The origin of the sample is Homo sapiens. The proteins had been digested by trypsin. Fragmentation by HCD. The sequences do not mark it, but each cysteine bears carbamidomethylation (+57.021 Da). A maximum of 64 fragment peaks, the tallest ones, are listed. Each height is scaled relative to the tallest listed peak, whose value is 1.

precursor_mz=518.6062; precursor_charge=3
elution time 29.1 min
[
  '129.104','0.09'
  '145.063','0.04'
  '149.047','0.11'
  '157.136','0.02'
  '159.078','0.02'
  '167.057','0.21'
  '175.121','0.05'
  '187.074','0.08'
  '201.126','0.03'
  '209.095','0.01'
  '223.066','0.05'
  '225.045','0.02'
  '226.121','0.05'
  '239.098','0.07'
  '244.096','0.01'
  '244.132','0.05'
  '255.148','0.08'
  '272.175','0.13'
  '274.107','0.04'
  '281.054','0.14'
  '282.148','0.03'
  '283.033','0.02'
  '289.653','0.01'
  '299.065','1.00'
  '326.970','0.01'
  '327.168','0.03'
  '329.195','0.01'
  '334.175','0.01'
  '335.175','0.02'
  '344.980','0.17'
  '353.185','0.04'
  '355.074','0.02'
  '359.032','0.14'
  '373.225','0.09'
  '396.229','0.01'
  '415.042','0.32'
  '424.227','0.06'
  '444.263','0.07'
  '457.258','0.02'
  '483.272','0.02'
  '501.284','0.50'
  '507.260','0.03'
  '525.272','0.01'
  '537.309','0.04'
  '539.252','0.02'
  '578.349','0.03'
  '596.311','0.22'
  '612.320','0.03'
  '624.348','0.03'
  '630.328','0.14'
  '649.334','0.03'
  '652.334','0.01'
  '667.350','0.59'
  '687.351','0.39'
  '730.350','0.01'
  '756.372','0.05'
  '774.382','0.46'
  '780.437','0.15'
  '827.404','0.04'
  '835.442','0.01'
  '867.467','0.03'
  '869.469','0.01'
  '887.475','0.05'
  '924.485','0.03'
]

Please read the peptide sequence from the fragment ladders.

Since the precursor at m/z 518.6062 has charge 3+, its neutral mass is 1552.797 Da.

y ladder, starting at 19.018 for water plus a proton, read from the C-terminus:
y1 175.121: +156.103 = R
y2 272.175: +97.054 = P
y3 373.225: +101.050 = T
y4 444.263: +71.038 = A
y5 501.284: +57.021 = G
y6 630.328: +129.044 = E
y7 687.351: +57.023 = G
y8 774.382: +87.031 = S
y9 887.475: +113.093 = L/I
The last y ion falls 666.33 short of MH+, which corresponds to an unread stretch

b series, N-terminal end first, starting from the mass of a proton (1.007):
b2 244.132: +243.125 = a gap (could be D + K, or R + S, in either order)
b? 525.272: +281.140 = an unread stretch
b? 596.311: +71.039 = A
b? 667.350: +71.039 = A
b? 780.437: +113.087 = L/I
b? 867.467: +87.030 = S
b? 924.485: +57.018 = G

The steps fix <243.125><281.140>AALSGEGATPR, where a mass stands for residues that they leave open. L is written for L/I.

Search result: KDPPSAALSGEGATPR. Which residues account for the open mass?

- KD: calculated 243.122, observed 243.125
- PPS: calculated 281.138, observed 281.140
Whole peptide: calculated 1552.785 Da, measured 1552.797.

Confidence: 99%
Fragment matches:
SG internal 145.06
SA internal 159.08
y1 175.12
GE internal 187.07
LS internal 201.13
b2-H2O 226.12
GEG internal 244.10
b2 244.13
y2-NH3 255.15
y2 272.18
SGE internal 274.11
PPS internal 282.15
b6-H2O²⁺ 289.65
PSAA internal 327.17
b7²⁺ 334.18
y7-H2O²⁺ 335.18
PPSA internal 353.19
y3 373.23
PPSAA internal 424.23
y4 444.26
y5-H2O 483.27
y5 501.28
b5-H2O 507.26
b5 525.27
PPSAAL internal 537.31
b6 596.31
y6-H2O 612.32
y6 630.33
b7-H2O 649.33
b7 667.35
y7 687.35
y8-H2O 756.37
y8 774.38
b8 780.44
b9 867.47
y9 887.48
b10 924.49